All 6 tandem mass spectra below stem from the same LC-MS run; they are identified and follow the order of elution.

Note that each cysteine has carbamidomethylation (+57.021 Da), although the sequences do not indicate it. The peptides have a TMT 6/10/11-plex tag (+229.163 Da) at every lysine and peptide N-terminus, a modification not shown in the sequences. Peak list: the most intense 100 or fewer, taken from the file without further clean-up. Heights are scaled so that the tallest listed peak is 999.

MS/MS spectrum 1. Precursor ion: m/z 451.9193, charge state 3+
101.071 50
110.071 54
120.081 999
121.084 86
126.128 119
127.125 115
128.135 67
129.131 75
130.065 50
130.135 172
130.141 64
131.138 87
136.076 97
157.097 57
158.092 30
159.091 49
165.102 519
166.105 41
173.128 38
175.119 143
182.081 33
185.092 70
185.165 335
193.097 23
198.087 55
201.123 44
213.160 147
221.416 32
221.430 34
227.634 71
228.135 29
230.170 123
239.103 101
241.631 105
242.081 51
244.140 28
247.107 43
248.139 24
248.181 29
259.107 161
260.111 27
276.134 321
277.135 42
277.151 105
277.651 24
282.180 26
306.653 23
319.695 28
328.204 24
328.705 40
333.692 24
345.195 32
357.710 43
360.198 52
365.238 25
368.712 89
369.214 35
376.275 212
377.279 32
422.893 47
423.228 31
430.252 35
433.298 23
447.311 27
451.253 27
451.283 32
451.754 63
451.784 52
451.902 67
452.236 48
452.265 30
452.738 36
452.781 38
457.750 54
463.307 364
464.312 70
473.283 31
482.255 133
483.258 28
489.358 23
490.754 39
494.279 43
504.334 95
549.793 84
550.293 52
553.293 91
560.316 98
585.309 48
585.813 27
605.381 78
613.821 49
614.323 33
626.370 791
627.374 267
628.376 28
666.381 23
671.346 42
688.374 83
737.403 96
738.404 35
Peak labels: 175.119 y1, 360.198 y3, 473.283 y4, 560.316 y5, 688.374 y6, 345.195 b1, 482.255 b2, 241.631 b2²⁺, 553.293 b3, 277.151 b3²⁺, 666.381 b4, 333.692 b4²⁺, 158.092 y1-NH3, 671.346 y6-NH3, 101.071 imm(Q), 110.071 imm(H), 230.170 whole tag, 126.128 reporter, 127.125 reporter, 128.135 reporter, 129.131 reporter, 130.135 reporter, 130.141 reporter, 131.138 reporter, 277.651 b3²⁺ 13C, 483.258 b2 13C
Leading candidate: DHALQSLNAR
How sure: fairly confident
Alternative assignments: n/a

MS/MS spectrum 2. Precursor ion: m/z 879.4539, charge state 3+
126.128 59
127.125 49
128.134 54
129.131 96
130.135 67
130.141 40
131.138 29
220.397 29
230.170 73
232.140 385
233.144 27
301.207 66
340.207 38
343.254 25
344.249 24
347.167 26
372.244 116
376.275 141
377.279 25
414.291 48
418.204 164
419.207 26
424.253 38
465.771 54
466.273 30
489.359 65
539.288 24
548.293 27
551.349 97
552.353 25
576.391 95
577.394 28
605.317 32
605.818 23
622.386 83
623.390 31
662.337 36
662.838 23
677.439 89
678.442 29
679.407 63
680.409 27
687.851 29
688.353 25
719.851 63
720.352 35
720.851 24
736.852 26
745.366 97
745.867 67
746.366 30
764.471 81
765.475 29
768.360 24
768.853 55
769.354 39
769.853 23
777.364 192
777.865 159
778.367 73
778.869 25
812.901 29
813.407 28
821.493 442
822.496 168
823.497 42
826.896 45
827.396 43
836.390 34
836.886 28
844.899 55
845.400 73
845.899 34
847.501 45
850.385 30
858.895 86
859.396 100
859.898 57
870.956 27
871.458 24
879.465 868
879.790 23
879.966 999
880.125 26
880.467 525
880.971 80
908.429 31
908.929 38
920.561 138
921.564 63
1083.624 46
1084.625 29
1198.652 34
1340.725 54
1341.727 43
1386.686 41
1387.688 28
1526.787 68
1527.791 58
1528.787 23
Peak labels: 376.275 y1, 489.359 y2, 576.391 y3, 677.439 y4, 764.471 y5, 821.493 y6, 920.561 y7, 1083.624 y8, 1198.652 y9, 844.899 y13²⁺, 343.254 b1, 414.291 b2, 551.349 b3, 622.386 b4, 679.407 b5, 340.207 b5²⁺, 847.501 b7, 424.253 b7²⁺, 548.293 b9²⁺, 605.317 b10²⁺, 662.337 b11²⁺, 719.851 b12²⁺, 777.364 b13²⁺, 858.895 b14²⁺, 908.429 b15²⁺, 812.901 y13-CH4SO²⁺, 836.390 y13-NH3²⁺, 465.771 b8-H2O²⁺, 539.288 b9-H2O²⁺, 768.360 b13-H2O²⁺, 768.853 b13-NH3²⁺, 850.385 b14-NH3²⁺, 230.170 whole tag, 126.128 reporter, 127.125 reporter, 128.134 reporter, 129.131 reporter, 130.135 reporter, 130.141 reporter, 131.138 reporter, 377.279 y1 13C, 466.273 b8-H2O²⁺ 13C, 552.353 b3 13C, 577.394 y3 13C, 605.818 b10²⁺ 13C, 623.390 b4 13C, 662.838 b11²⁺ 13C, 678.442 y4 13C, 680.409 b5 13C, 720.352 b12²⁺ 13C, 720.851 b12²⁺ 13C2, 765.475 y5 13C, 769.354 b13-NH3²⁺ 13C, 769.853 b13-NH3²⁺ 13C2, 777.865 b13²⁺ 13C, 778.367 b13²⁺ 13C2, 778.869 b13²⁺ 13C3, 813.407 y13-CH4SO²⁺ 13C, 822.496 y6 13C, 823.497 y6 13C2, 836.886 y13-NH3²⁺ 13C, 845.400 y13²⁺ 13C, 845.899 y13²⁺ 13C2, 859.396 b14²⁺ 13C, 859.898 b14²⁺ 13C2, 908.929 b15²⁺ 13C, 921.564 y7 13C, 1084.625 y8 13C
Leading candidate: IAHAGPATM[Oxidation]NNDDYVGSTSLK
How sure: confident
Alternative assignments: n/a

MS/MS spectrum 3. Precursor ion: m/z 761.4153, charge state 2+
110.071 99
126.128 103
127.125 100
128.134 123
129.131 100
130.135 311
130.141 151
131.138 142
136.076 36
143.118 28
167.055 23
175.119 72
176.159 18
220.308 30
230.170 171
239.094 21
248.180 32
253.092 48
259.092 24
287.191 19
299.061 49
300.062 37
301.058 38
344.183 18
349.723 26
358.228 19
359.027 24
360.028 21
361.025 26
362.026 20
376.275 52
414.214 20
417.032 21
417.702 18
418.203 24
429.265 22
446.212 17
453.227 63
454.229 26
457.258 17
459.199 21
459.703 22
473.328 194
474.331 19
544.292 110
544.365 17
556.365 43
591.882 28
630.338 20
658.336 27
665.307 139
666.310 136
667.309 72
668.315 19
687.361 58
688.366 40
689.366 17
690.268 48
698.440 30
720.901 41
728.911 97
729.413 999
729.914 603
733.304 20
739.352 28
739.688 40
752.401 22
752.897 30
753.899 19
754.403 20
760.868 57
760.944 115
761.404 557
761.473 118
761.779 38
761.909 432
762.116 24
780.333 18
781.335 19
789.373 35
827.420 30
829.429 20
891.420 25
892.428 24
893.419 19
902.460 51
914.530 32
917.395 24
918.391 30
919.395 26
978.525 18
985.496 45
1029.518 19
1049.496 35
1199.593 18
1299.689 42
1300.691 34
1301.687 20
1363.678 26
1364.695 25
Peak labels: 376.275 y1, 473.328 y2, 978.525 y6, 287.191 b1, 358.228 b2, 429.265 b3, 544.292 b4, 658.336 b5, 789.373 b6, 902.460 b7, 1049.496 b8, 556.365 y3-CH4SO, 914.530 y6-CH4SO, 985.496 b8-CH4SO, 630.338 a5, 729.413 precursor-CH4SO²⁺, 752.401 precursor-H2O²⁺, 752.897 precursor-NH3²⁺, 230.170 whole tag, 126.128 reporter, 127.125 reporter, 128.134 reporter, 129.131 reporter, 130.135 reporter, 130.141 reporter, 131.138 reporter, 474.331 y2 13C, 729.914 precursor-CH4SO²⁺ 13C
Leading candidate: GAADNMLM[Oxidation]PK
How sure: confident
Alternative assignments: n/a

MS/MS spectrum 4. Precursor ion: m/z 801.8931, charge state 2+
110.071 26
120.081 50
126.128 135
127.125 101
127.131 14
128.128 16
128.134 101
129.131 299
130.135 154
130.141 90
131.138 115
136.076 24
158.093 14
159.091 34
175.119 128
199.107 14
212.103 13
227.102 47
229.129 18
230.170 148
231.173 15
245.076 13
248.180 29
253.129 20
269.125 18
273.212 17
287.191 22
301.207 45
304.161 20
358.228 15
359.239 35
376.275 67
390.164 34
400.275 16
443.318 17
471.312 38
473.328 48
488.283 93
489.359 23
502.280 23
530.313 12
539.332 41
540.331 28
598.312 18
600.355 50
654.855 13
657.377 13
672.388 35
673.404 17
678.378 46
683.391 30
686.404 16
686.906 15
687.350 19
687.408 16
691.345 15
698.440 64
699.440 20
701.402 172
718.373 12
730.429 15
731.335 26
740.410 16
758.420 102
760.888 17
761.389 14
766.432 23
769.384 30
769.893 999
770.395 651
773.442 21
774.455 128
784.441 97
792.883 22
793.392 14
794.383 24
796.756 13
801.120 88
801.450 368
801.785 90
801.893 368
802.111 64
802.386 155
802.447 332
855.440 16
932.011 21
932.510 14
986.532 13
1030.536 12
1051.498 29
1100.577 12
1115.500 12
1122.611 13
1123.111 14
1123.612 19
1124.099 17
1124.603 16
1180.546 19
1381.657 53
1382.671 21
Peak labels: 175.119 y1, 359.239 y3, 488.283 y4, 287.191 b1, 502.280 b4, 1115.500 b9, 158.093 y1-NH3, 229.129 y2-NH3, 1051.498 b9-CH4SO, 1180.546 b10-CH4SO, 769.893 precursor-CH4SO²⁺, 792.883 precursor-H2O²⁺, 801.893 precursor²⁺, 120.081 imm(F), 230.170 whole tag, 126.128 reporter, 127.125 reporter, 127.131 reporter, 128.128 reporter, 128.134 reporter, 129.131 reporter, 130.135 reporter, 130.141 reporter, 131.138 reporter, 231.173 whole tag 13C, 770.395 precursor-CH4SO²⁺ 13C
Leading candidate: GSGAM[Oxidation]FGFDEIAR
How sure: fairly confident
Alternative assignments: n/a

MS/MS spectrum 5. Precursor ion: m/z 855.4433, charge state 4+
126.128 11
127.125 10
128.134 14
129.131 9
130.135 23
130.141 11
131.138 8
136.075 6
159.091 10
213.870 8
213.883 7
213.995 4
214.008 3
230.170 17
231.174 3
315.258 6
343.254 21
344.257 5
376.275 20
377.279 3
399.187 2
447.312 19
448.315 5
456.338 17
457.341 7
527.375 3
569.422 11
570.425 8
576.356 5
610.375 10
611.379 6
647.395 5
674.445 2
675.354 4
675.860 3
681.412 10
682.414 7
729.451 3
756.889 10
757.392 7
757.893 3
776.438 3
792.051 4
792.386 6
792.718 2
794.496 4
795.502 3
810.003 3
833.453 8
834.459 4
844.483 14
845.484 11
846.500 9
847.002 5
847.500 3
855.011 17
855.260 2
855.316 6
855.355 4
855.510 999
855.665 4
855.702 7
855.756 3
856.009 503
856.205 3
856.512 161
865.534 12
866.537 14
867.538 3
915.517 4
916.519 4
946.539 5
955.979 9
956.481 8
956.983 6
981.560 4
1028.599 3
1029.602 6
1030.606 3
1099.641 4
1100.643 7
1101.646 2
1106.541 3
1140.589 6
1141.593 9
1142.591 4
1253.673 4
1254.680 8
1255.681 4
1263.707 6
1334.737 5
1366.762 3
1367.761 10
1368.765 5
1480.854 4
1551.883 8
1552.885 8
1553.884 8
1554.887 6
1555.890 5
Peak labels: 376.275 y1, 447.312 y2, 576.356 y3, 647.395 y4, 776.438 y5, 833.453 y6, 946.539 y7, 675.354 b11²⁺, 756.889 b12²⁺, 955.979 b16²⁺, 399.187 internal PSVD, 136.075 imm(Y), 159.091 imm(W), 230.170 whole tag, 126.128 reporter, 127.125 reporter, 128.134 reporter, 129.131 reporter, 130.135 reporter, 130.141 reporter, 131.138 reporter, 231.174 whole tag 13C, 377.279 y1 13C, 448.315 y2 13C, 675.860 b11²⁺ 13C, 757.392 b12²⁺ 13C, 757.893 b12²⁺ 13C2, 834.459 y6 13C, 956.481 b16²⁺ 13C, 956.983 b16²⁺ 13C2
Leading candidate: AMDVIGHPEVAYPSVDWNYVLGEAEAK
How sure: confident
Alternative assignments: n/a
Another precursor seems to contribute: LLLCDALAYAK, charge 2, m/z 855.01; its peaks: 456.338 b2, 569.422 b3, 610.375 y3, 681.412 y4, 729.451 b4, 794.496 y5, 844.483 b5, 865.534 y6, 915.517 b6, 1028.599 b7, 1099.641 b8, 1140.589 y8, 1253.673 y9, 1366.762 y10

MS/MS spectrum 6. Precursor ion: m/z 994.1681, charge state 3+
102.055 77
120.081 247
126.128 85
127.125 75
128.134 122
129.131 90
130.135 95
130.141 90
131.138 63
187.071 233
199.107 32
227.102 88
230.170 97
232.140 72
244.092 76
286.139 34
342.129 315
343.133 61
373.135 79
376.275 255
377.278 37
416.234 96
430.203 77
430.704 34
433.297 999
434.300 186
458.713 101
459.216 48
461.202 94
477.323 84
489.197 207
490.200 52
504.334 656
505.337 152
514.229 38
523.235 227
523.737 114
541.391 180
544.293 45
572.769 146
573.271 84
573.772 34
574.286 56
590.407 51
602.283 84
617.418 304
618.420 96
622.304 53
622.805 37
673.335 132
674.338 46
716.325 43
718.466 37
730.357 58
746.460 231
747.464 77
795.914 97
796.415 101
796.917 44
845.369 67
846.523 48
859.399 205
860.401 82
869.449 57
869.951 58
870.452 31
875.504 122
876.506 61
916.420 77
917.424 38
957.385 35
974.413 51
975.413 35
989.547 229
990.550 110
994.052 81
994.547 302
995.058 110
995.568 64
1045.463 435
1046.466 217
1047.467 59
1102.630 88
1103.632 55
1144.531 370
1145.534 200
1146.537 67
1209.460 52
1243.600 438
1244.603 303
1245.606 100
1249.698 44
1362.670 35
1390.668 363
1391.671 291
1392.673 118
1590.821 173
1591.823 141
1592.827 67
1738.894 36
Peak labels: 376.275 y1, 433.297 y2, 504.334 y3, 617.418 y4, 746.460 y5, 875.504 y6, 989.547 y7, 1102.630 y8, 1249.698 y9, 1590.821 y12, 795.914 y12²⁺, 869.449 y13²⁺, 416.234 b2, 544.293 b3, 673.335 b4, 730.357 b5, 859.399 b6, 916.420 b7, 1045.463 b8, 1144.531 b9, 1243.600 b10, 1390.668 b11, 1362.670 a11, 187.071 internal EG, 199.107 internal PE-CO, 227.102 internal PE, 244.092 internal DQ, 286.139 internal GEV, 342.129 internal PED, 373.135 internal DQE, 489.197 internal FPED, 602.283 internal PEDFL, 716.325 internal PEDFLN, 102.055 imm(E), 120.081 imm(F), 230.170 whole tag, 126.128 reporter, 127.125 reporter, 128.134 reporter, 129.131 reporter, 130.135 reporter, 130.141 reporter, 131.138 reporter, 343.133 internal PED 13C, 377.278 y1 13C, 434.300 y2 13C, 490.200 internal FPED 13C, 505.337 y3 13C, 618.420 y4 13C, 674.338 b4 13C, 747.464 y5 13C, 796.415 y12²⁺ 13C, 796.917 y12²⁺ 13C2, 860.401 b6 13C, 869.951 y13²⁺ 13C, 870.452 y13²⁺ 13C2, 876.506 y6 13C, 917.424 b7 13C, 990.550 y7 13C, 1046.466 b8 13C, 1047.467 b8 13C2, 1103.632 y8 13C, 1145.534 b9 13C, 1146.537 b9 13C2, 1244.603 b10 13C, 1245.606 b10 13C2, 1391.671 b11 13C, 1392.673 b11 13C2, 1591.823 y12 13C, 1592.827 y12 13C2
Leading candidate: ADQEGEGEVVFPEDFLNEELAGK
How sure: confident
Alternative assignments: n/a

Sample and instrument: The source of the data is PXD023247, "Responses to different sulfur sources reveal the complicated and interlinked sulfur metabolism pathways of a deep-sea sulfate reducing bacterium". In terms of species, the sample is from Oceanidesulfovibrio marinus. The digest was prepared with trypsin. The measurements used Q Exactive Plus as the mass spectrometer and HCD for fragmentation.